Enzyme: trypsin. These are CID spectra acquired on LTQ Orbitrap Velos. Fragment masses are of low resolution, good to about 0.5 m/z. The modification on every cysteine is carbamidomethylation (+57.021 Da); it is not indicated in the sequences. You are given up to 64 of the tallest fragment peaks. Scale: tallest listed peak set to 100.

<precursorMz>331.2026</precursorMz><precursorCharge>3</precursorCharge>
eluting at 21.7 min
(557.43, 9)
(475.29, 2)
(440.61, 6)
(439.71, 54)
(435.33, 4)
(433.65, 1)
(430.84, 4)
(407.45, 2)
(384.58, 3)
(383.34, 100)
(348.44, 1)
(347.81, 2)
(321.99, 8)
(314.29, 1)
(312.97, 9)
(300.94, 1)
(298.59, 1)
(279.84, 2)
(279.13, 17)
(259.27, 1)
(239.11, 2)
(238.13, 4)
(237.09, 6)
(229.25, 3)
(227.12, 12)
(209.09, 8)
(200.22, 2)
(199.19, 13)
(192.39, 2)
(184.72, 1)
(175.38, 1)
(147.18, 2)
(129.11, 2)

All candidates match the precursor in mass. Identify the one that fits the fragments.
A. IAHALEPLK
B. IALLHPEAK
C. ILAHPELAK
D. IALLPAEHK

C, sequence ILAHPELAK. b and y ions matched in the spectrum: 4 for A, 5 for B, 9 for C and 5 for D.

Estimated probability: 0.99
What each peak is:
* 147.18 = y1
* 199.19 = a2
* 227.12 = b2
* 279.13 = y5(2+)
* 347.81 = y6(2+)
* 383.34 = y7(2+)
* 435.33 = b4
* 439.71 = y8(2+)
* 557.43 = y5